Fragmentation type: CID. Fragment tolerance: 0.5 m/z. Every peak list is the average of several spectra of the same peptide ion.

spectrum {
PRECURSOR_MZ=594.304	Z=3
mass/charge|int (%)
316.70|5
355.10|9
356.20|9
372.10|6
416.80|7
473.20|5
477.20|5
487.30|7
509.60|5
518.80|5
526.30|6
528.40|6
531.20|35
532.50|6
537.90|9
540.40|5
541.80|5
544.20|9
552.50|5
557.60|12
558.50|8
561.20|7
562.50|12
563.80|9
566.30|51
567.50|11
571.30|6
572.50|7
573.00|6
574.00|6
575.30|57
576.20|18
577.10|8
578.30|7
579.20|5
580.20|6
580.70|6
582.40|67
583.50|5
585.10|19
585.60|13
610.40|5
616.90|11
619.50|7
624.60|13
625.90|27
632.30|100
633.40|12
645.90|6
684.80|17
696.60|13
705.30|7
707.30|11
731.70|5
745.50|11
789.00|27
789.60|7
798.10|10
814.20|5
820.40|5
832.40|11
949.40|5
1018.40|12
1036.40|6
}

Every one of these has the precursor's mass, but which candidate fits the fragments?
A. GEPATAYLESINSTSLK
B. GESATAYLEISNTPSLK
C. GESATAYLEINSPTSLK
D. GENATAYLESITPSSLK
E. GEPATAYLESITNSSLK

Chosen: D (GENATAYLESITPSSLK).

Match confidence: high, 99%
Ions assigned:
ion	m/z
y6	632.30
b11++	575.30
b11-H2O++	566.30
y5	531.20
b12++	625.90
y15-H2O++	789.00
y6 13C	633.40
b10-H2O	1018.40
b7	707.30
b12-H2O++	616.90
y8	832.40
y7	745.50
y15++	798.10
b6	544.20
b4-NH3	355.10
y10++	537.90
y11++	619.50
y13++	705.30
y8++	416.80
b10	1036.40
b4	372.10
b9	949.40
b5	473.20
b10++	518.80
b8	820.40